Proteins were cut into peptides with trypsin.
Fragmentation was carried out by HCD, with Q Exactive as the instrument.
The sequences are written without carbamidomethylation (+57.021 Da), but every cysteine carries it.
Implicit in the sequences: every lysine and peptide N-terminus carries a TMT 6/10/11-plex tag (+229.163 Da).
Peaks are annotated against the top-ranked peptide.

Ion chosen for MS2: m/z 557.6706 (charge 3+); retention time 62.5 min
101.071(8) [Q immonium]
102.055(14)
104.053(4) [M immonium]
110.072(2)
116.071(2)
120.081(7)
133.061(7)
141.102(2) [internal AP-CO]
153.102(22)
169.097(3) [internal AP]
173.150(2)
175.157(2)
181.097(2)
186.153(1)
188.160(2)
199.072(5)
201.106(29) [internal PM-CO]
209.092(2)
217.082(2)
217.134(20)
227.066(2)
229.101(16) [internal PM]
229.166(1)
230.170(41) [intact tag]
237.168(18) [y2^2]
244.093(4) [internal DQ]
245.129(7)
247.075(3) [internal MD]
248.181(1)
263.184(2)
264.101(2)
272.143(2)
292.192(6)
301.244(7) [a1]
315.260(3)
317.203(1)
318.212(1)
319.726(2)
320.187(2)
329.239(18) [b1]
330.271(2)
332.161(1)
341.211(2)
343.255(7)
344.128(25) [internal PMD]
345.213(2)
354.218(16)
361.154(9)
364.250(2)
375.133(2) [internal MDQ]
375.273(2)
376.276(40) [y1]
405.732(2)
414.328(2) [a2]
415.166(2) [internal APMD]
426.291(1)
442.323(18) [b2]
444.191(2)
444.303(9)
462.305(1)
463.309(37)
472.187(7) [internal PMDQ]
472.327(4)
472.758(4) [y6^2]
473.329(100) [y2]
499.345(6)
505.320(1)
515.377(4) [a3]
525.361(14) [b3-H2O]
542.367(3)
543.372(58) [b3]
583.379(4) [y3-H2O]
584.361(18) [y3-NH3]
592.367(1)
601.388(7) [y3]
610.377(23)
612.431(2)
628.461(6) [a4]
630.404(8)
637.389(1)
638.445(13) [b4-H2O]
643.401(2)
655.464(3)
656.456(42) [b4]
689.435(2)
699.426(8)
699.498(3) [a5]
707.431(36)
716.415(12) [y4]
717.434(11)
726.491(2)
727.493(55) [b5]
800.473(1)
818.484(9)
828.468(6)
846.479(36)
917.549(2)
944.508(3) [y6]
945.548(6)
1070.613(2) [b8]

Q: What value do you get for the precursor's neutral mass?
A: With 1.00728 as the proton mass, (m/z − 1.00728) × 3 = 1669.990 Da.

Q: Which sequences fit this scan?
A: {"VLTIAPMDQPK": "high"}